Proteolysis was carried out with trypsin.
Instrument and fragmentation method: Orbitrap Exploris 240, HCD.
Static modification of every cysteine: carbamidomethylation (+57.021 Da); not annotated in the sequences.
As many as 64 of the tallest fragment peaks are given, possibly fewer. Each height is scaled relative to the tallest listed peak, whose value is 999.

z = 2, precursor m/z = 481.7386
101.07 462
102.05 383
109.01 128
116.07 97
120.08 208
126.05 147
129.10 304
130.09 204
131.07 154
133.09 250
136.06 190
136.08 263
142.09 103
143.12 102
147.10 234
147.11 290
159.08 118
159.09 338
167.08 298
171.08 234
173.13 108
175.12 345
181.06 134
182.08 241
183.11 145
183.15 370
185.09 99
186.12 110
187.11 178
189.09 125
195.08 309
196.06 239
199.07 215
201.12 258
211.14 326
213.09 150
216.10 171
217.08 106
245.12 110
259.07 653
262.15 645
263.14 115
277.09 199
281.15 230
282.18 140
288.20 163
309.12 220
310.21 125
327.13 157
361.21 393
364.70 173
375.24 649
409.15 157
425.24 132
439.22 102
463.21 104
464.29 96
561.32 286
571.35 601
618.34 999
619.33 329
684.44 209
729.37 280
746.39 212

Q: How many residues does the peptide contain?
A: A total of 8 residues.

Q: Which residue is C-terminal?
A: Arginine, i.e. R.

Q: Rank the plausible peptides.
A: {"ESQGWLSR": "99%"}

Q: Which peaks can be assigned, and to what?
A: 175.12: y1; 262.15: y2; 375.24: y3; 561.32: y4; 618.34: y5; 746.39: y6; 217.08: b2; 245.12: y2-NH3; 729.37: y6-NH3; 364.70: y6-H2O(2+); 199.07: b2-H2O; 327.13: b3-H2O; 102.05: a1; 189.09: a2; 101.07: Q immonium; 159.09: W immonium

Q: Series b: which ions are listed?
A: b2.

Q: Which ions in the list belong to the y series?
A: y1, y2, y3, y4, y5 and y6.

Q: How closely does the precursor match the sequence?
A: m/z calculated: 481.7381. Resulting error: +0.9 ppm.

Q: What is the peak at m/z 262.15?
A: mz=262.15; ion=y2; description=the last 2 residues (SR), charge 1+